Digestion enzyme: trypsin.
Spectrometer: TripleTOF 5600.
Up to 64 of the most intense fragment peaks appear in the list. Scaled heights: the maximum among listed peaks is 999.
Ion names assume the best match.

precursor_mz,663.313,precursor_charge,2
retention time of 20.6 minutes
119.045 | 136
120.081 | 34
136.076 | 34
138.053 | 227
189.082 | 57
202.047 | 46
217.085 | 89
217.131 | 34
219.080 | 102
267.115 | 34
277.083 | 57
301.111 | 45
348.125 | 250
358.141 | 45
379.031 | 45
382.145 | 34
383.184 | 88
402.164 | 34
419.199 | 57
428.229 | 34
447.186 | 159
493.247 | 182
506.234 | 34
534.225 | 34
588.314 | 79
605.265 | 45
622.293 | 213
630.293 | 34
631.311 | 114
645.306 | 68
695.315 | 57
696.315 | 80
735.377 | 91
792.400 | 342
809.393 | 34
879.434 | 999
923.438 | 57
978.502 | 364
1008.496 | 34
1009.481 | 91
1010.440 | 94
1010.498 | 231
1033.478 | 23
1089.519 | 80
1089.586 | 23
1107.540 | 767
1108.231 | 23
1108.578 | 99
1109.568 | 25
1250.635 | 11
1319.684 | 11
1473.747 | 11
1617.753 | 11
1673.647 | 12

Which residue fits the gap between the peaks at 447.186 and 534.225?
The gap is 87.039, which matches serine (S), residue mass 87.032.

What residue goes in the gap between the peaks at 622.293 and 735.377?
The residue mass of leucine or isoleucine (L/I) is 113.084, which matches the gap of 113.084.

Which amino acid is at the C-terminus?
R (arginine).

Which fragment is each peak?
493.25 y4; 622.29 y5; 735.38 y6; 792.40 y7; 879.43 y8; 978.50 y9; 1107.54 y10; 219.08 b2; 348.13 b3; 447.19 b4; 534.23 b5; 419.20 y3-17; 605.27 y5-17; 1089.52 y10-18; 631.31 precursor-64^2; 277.08 int(M[Oxidation]E); 120.08 Imm-F

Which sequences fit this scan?
AM[Oxidation]EVSGIEGNFR, probability 99%

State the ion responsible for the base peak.
Assignment for m/z 879.434: y8, i.e. the last 8 residues (SGIEGNFR), charge 1+.

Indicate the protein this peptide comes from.
Serine/threonine-protein kinase TOR (TOR, Q9FR53), residues 2295 to 2306; it is shared, with other genes numbering 3.